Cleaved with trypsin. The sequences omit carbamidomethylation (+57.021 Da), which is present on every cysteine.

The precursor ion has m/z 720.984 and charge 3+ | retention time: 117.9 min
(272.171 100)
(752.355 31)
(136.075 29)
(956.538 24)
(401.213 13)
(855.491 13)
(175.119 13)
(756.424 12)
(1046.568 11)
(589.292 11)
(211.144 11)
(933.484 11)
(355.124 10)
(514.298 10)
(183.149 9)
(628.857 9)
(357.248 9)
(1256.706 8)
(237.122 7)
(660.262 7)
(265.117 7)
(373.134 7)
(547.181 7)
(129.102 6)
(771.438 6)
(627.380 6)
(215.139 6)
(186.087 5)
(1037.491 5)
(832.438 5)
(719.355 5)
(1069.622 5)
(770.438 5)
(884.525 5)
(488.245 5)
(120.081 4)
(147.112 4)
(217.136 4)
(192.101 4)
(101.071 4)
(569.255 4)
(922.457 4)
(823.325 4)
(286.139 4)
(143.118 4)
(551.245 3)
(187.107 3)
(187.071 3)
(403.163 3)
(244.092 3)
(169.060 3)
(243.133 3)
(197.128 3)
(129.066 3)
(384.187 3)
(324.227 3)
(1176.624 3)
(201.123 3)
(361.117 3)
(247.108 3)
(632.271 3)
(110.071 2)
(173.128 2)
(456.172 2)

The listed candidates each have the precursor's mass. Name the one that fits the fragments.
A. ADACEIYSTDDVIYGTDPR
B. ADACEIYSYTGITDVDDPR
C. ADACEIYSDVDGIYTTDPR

ADACEIYSDVDGIYTTDPR, option C.

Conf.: 0.99
Fragment ions: y1 (175.119) | y2 (272.171) | y4 (488.245) | y5 (589.292) | y6 (752.355) | y8 (922.457) | y9 (1037.491) | b2 (187.071) | b5 (547.181) | b6 (660.262) | b7 (823.325) | b2-H2O (169.060) | a6 (632.271) | int(EI-CO) (215.139) | int(YT-CO) (237.122) | int(EI) (243.133) | int(YT-H2O) (247.108) | int(YT) (265.117) | int(DGI) (286.139) | int(ACE) (361.117) | int(CEI) (403.163) | Imm-Y (136.075)